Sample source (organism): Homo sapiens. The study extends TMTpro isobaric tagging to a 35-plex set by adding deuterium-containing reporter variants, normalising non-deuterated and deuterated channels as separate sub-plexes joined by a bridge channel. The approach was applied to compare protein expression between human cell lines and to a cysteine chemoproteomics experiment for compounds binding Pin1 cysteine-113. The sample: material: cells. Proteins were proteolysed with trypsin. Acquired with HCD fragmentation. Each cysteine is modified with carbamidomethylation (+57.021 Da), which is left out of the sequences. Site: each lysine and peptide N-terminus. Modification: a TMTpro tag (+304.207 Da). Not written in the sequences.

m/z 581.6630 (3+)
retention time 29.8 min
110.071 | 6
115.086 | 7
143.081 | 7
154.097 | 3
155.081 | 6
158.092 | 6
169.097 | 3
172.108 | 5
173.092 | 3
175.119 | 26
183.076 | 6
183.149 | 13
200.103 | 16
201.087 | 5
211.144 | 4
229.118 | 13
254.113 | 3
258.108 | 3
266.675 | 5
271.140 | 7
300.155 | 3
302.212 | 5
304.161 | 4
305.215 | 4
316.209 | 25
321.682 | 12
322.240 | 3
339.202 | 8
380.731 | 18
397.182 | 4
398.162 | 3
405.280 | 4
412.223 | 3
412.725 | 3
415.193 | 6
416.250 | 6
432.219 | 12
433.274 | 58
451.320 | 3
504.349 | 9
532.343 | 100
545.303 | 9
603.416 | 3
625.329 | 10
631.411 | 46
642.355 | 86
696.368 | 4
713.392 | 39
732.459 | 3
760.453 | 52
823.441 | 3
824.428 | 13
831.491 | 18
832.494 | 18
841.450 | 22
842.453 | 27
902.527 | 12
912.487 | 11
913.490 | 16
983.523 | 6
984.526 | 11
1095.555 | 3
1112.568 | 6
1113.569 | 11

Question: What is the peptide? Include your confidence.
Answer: QVVEAAQAPIQER (secure, 99%)

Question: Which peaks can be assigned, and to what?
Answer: int AA-CO at 115.086; int AA at 143.081; y1-NH3 at 158.092; int AP at 169.097; int AQ-CO at 172.108; int EA-CO at 173.092; y1 at 175.119; int EA-H2O at 183.076; int PI-CO at 183.149; int AQ at 200.103; int EA at 201.087; int PI at 211.144; int VE at 229.118; int QE at 258.108; int AAQ at 271.140; int VEA at 300.155; y2 at 304.161; intact tag at 305.215; y5++ at 321.682; int PIQ at 339.202; a1 at 405.280; y7-H2O++ at 412.223; y7-H2O++ isotope at 412.725; y3-NH3 at 415.193; y3 at 432.219; b1 at 433.274; a2 at 504.349; b2 at 532.343; y4 at 545.303; a3 at 603.416; y5-NH3 at 625.329; b3 at 631.411; y5 at 642.355; y6-NH3 at 696.368; y6 at 713.392; a4 at 732.459; b4 at 760.453; y7-H2O at 823.441; y7-NH3 at 824.428; b5 at 831.491; b5 isotope at 832.494; y7 at 841.450; b6 at 902.527; y8 at 912.487; y9 at 983.523; y10 at 1112.568

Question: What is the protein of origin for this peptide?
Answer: Ladinin-1 (LAD1, O00515), residues 100 to 112.

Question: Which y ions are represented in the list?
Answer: y1, y2, y3, y4, y5, y6, y7, y8, y9 and y10.

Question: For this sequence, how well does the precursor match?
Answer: Calc. m/z 581.6622, error +1.4 ppm.

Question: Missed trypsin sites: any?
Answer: Missed cleavages: none.